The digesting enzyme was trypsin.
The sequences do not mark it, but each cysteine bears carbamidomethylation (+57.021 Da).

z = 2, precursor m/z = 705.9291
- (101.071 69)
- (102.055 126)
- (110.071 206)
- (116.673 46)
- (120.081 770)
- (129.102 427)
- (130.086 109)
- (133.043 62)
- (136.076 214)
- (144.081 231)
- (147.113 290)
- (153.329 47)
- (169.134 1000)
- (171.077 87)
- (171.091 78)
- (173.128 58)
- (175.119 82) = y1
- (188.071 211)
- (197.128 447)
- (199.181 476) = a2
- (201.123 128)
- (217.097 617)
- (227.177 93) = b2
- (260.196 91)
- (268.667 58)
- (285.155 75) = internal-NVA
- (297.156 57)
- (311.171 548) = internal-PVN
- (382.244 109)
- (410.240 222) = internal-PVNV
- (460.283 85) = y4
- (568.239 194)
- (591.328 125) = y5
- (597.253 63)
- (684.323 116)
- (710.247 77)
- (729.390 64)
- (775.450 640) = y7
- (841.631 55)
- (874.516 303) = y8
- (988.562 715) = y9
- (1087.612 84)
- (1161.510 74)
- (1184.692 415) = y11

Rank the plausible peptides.
ILPVNVALMVSVR (99%)

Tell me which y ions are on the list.
y1, y4, y5, y7, y8, y9 and y11.

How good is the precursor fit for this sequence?
Calculated m/z 705.9287 implies an error of +0.6 ppm.

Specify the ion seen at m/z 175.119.
What appears at m/z 175.119 is y1, namely the last residue (R), charge 1+.

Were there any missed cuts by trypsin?
No, none.